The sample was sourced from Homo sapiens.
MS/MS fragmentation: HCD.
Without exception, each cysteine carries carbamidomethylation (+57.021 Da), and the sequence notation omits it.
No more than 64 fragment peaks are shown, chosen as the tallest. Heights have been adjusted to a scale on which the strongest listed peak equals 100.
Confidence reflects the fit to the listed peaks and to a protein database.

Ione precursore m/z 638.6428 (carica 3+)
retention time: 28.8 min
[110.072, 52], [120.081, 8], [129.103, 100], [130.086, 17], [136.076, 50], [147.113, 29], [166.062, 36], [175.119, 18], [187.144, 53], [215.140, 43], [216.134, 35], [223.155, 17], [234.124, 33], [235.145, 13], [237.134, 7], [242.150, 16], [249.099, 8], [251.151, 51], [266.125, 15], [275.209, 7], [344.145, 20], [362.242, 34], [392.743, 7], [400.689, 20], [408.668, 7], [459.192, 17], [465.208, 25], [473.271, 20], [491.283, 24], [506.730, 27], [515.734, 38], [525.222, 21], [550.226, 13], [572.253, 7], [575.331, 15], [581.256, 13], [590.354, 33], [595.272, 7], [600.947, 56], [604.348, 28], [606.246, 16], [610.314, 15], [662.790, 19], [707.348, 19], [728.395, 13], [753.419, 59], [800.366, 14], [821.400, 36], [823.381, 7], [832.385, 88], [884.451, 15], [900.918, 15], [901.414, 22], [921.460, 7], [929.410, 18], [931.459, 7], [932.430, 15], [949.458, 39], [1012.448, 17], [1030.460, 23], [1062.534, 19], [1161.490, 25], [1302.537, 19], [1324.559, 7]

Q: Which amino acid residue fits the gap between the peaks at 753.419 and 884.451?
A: The gap amounts to 131.032; the matching residue is methionine (M) at residue mass 131.040.

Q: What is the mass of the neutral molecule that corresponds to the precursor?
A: In daltons, 1912.907, from (m/z − 1.00728) × 3.

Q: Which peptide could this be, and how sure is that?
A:
  IHYRDDETMYVESKK (99%)

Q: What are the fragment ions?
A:
immonium H 110.072
y1-H2O 129.103
y1-NH3 130.086
immonium Y 136.076
y1 147.113
internal SK 216.134
a2 223.155
b2 251.151
y2 275.209
y3 362.242
b6(2+) 400.689
b7(2+) 465.208
y4-H2O 473.271
y4 491.283
b8-H2O(2+) 506.730
b8(2+) 515.734
internal YRDD 550.226
b9-H2O(2+) 572.253
b9(2+) 581.256
y5 590.354
y14(3+) 600.947
b10(2+) 662.790
y6 753.419
b6 800.366
y13-H2O(2+) 823.381
y13(2+) 832.385
y7 884.451
y14(2+) 900.918
a7 901.414
b7 929.410
b8-H2O 1012.448
b8 1030.460
b9 1161.490
b10 1324.559